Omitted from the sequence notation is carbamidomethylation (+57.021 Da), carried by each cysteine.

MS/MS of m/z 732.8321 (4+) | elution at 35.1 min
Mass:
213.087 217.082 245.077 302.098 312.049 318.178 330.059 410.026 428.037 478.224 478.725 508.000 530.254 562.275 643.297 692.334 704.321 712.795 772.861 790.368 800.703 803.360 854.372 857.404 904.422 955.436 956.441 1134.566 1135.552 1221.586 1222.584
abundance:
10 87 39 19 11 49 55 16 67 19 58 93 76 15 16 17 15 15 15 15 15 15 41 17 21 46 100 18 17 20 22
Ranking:
1) DEGGPGHRPQYGDGFHSAYVRDPDGNK, probability 90%
Modifications: none
Elemental formula: C125H178N40O43
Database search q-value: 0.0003
Measured neutral mass: 2927.299 Da
Order taken from the database: D1-E2, P5-H16, A18-D22, P23-D24, G25-K27
Assigned peaks: 318.18: y3, 530.25: y5, 1134.57: y10, 1221.59: y11, 857.40: y23³⁺, 245.08: b2, 302.10: b3, 854.37: b16²⁺, 772.86: y14-H2O²⁺, 217.08: a2, 1222.58: y11 iso1

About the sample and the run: Sample: Klebsiella pneumoniae. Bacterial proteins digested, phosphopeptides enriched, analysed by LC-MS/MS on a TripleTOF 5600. Conditions of this sample: extract: phosphopeptide enrichment. Proteins were subjected to digestion with trypsin. The peptides were measured on TripleTOF 5600.